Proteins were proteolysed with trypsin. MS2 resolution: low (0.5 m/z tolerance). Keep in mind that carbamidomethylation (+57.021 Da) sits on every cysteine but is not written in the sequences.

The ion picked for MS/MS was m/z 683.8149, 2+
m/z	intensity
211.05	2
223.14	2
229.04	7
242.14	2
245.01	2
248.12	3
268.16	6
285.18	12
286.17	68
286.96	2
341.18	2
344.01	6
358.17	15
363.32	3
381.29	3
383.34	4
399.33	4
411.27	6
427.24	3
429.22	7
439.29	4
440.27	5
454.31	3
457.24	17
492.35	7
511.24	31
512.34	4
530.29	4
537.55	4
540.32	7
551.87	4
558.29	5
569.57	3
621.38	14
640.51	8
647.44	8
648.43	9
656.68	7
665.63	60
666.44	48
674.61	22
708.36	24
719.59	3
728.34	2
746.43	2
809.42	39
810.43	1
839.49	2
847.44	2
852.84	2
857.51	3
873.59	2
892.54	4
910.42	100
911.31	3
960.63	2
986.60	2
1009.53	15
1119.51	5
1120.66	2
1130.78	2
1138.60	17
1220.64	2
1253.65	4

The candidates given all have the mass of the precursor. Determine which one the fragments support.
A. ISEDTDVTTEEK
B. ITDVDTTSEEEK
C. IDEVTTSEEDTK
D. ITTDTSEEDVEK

IDEVTTSEEDTK, listed as C.

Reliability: almost certain, 99%
Explained peaks:
m/z 229.04: b2
m/z 248.12: y2
m/z 341.18: b3-NH3
m/z 358.17: b3
m/z 363.32: y3
m/z 429.22: a4
m/z 439.29: b4-H2O
m/z 440.27: b4-NH3
m/z 457.24: b4
m/z 492.35: y4
m/z 530.29: a5
m/z 540.32: b5-H2O
m/z 558.29: b5
m/z 621.38: y5
m/z 674.61: prec-H2O 2+
m/z 708.36: y6
m/z 746.43: b7
m/z 809.42: y7
m/z 810.43: y7 13C
m/z 857.51: b8-H2O
m/z 892.54: y8-H2O
m/z 910.42: y8
m/z 911.31: y8 13C
m/z 986.60: b9-H2O
m/z 1009.53: y9
m/z 1119.51: b10
m/z 1138.60: y10
m/z 1220.64: b11
m/z 1253.65: y11